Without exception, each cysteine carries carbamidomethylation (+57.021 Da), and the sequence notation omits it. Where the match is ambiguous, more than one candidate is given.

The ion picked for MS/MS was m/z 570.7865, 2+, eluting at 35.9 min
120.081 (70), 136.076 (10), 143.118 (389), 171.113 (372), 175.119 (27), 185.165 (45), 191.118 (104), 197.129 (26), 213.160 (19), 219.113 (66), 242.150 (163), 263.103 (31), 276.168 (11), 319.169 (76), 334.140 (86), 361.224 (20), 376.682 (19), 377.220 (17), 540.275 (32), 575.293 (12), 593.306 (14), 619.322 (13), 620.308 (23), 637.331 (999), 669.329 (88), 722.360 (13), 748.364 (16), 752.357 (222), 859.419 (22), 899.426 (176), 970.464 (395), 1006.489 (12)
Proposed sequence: AVAFDPYTTR [0.99]
Modified residues: none | Formula: C52H77N13O16 | Theoretical neutral mass: 1139.5611 Da | Cleavages seen: 7 of 9 | Protein: Dystrophia myotonica WD repeat-containing protein (DMWD, Q09019) | Residues: 373-382 | Organism: Homo sapiens | Stretches of unproven order: A1-V2, Y7-T8
Peak identities: 637.331 y5, 970.464 y8, 143.118 a2, 171.113 b2, 752.357 y6, 899.426 y7, 242.150 b3, 191.118 int(AF-CO), 334.140 int(AFD), 319.169 y5++, 120.081 F immonium, 219.113 int(AF), 540.275 y4, 263.103 int(FD), 175.119 y1, 620.308 y5-NH3, 376.682 y6++, 619.322 y5-H2O, 276.168 y2, 136.076 Y immonium

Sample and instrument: Sampled organism(s): Homo sapiens. Method used for fragmentation: HCD.